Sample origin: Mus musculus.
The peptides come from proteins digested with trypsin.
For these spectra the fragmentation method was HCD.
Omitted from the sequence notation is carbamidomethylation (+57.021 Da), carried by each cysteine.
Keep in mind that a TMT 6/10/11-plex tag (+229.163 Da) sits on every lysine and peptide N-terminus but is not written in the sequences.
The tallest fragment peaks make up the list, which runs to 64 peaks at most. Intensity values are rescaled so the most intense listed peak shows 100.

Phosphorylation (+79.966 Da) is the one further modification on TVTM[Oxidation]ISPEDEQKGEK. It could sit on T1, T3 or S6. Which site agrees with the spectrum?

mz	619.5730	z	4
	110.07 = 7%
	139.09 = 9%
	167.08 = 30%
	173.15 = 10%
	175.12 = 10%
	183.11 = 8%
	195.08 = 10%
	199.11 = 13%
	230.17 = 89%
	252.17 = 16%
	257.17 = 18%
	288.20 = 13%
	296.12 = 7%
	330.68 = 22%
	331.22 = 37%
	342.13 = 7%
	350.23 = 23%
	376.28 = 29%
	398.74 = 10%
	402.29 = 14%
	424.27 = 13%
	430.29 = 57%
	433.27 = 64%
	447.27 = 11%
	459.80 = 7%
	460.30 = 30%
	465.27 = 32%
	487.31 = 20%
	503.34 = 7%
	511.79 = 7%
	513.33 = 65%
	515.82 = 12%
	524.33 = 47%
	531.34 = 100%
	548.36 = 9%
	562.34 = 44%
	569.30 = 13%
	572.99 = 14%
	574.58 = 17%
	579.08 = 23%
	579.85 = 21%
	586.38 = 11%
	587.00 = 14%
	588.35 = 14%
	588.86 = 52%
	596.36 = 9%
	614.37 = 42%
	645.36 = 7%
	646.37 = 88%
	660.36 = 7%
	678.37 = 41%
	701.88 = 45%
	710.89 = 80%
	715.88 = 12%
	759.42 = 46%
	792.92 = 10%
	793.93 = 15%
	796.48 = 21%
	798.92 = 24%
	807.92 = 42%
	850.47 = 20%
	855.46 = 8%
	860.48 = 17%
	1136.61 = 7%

The evidence from b3 at 531.34 and b4 at 678.37 fits S6 and not T3. The site that agrees with b2 at 430.29, b3 at 531.34 and b4 at 678.37 is S6 and not T1. The modification is placed on S6, which gives TVTM[Oxidation]IS[Phospho]PEDEQKGEK.

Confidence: secure
Ions assigned: whole tag = 230.17, b1 = 331.22, internal-PED = 342.13, y1 = 376.28, a2 = 402.29, b2 = 430.29, y4^2 = 460.30, y2-H2O = 487.31, a3 = 503.34, b3-H2O = 513.33, y5-NH3^2 = 515.82, y5^2 = 524.33, b3 = 531.34, y3 = 562.34, y6-H2O^2 = 579.85, y6^2 = 588.86, b4-CH4SO = 614.37, y7^2 = 646.37, b4-H2O = 660.36, b4 = 678.37, y8-H2O^2 = 701.88, y8^2 = 710.89, y9^2 = 759.42, y10-H3PO4^2 = 793.93, y11-H3PO4^2 = 850.47, b6-H3PO4 = 860.48